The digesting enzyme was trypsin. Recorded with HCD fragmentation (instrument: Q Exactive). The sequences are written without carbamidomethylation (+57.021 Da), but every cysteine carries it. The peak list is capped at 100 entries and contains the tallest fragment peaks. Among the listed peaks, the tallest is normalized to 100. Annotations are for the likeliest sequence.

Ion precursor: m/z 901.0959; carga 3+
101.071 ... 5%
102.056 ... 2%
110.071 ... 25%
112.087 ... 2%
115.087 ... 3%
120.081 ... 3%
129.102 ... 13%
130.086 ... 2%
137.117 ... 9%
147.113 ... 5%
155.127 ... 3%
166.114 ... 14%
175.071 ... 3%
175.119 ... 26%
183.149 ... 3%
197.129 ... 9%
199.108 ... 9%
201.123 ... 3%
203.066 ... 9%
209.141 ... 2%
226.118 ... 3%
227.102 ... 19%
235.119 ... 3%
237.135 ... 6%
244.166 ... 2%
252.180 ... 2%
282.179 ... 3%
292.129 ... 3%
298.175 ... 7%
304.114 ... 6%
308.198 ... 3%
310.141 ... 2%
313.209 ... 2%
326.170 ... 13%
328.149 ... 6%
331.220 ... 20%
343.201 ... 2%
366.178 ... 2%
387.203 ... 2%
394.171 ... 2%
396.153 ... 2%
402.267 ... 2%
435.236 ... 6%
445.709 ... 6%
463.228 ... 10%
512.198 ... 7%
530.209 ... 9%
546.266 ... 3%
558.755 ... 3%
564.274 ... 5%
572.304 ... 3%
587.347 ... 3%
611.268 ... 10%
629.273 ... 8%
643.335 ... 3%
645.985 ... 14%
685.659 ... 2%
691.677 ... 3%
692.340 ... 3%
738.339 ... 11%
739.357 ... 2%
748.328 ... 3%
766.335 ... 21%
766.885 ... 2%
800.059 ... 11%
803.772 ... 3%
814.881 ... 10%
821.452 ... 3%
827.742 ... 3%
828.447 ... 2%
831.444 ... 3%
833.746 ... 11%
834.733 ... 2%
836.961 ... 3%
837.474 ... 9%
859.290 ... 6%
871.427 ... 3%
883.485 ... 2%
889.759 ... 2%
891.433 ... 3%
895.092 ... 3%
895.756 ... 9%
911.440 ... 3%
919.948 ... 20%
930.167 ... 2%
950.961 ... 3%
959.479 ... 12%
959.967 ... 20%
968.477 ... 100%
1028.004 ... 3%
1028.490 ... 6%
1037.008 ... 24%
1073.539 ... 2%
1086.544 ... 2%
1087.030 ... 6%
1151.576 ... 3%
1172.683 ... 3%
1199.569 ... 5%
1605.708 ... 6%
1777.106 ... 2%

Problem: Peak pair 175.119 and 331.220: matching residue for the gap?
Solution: The step is 156.101; arginine (R) has residue mass 156.101 and matches it.

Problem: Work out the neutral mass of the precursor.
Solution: Take the m/z, subtract 1.00728, multiply what remains by 3, and you get 2700.266 Da.

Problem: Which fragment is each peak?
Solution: 101.071 [Q immonium]; 102.056 [E immonium]; 110.071 [H immonium]; 112.087 [R-NH3 immonium]; 166.114 [y2 2+]; 175.071 [a2]; 175.119 [y1]; 199.108 [int(TP)]; 201.123 [int(IS)]; 203.066 [b2]; 209.141 [int(VH-CO)]; 227.102 [int(PE)]; 235.119 [int(HP)]; 237.135 [int(VH)]; 298.175 [int(PIS)]; 304.114 [b3]; 308.198 [int(PPL)]; 310.141 [int(TPE-H2O)]; 313.209 [y2-H2O]; 326.170 [int(PEV)]; 328.149 [int(TPE)]; 331.220 [y2]; 366.178 [int(EVH)]; 445.709 [y7 2+]; 463.228 [int(PEVH)]; 512.198 [b5-H2O]; 530.209 [b5]; 558.755 [y9 2+]; 611.268 [b6-H2O]; 629.273 [b6]; 738.339 [a7]; 748.328 [b7-H2O]; 766.335 [b7]; 800.059 [y21 3+]; 814.881 [y14 2+]; 833.746 [y22 3+]; 871.427 [y15 2+]; 895.092 [prec-H2O 3+]; 911.440 [y16-NH3 2+]; 919.948 [y16 2+]; 959.479 [y17-H2O 2+]; 959.967 [y17-NH3 2+]; 968.477 [y17 2+]; 1028.490 [y18-NH3 2+]; 1037.008 [y18 2+]; 1086.544 [y19 2+]

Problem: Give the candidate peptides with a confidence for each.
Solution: SDTPEVHPPLPISQSPENESNDRR, probability 0.99